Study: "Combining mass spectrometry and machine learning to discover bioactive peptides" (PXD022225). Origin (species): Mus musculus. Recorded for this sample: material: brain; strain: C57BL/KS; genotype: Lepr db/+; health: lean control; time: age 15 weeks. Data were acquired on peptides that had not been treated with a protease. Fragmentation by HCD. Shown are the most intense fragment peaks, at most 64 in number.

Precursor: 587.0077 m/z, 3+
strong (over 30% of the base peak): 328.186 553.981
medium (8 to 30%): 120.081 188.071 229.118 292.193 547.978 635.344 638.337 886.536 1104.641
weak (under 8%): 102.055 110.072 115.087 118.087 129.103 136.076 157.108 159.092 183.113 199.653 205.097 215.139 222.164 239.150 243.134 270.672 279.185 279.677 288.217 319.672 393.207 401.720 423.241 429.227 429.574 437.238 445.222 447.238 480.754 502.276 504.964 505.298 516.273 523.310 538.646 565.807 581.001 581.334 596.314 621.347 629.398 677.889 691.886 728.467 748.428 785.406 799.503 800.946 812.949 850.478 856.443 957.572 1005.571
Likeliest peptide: RRLNDFASAVRILEV
Probability: 99%
Modifications: none
Formula: C77H131N25O22
Calculated mass: 1757.9901 Da
Error: +6.4 ppm
Matched intensity: 65%
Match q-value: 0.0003
Source protein: Cytochrome c oxidase subunit 5A, mitochondrial (Cox5a, P12787)
Residues: 93-107
Measured neutral mass: 1758.001 Da
Order not shown by the fragments: L3-N4, R11-E14
Peak annotations: y1 118.09 | y5 629.40 | y6 728.47 | y7 799.50 | y8 886.54 | y9 957.57 | y10 1104.64 | b2²⁺ 157.11 | b4²⁺ 270.67 | b5²⁺ 328.19 | b6²⁺ 401.72 | b7²⁺ 437.24 | b8²⁺ 480.75 | b9²⁺ 516.27 | b10²⁺ 565.81 | y2-H2O 229.12 | b4-NH3 523.31 | b5-NH3 638.34 | b5-NH3²⁺ 319.67 | b6-NH3 785.41 | b6-NH3²⁺ 393.21 | b7-NH3 856.44 | b11-NH3²⁺ 635.34 | b12-NH3²⁺ 691.89 | b13-NH3²⁺ 748.43 | b14-NH3²⁺ 812.95 | prec-H2O³⁺ 581.00 | prec-NH3³⁺ 581.33 | internal LE-CO 215.14 | internal LE 243.13 | immonium E 102.06 | immonium F 120.08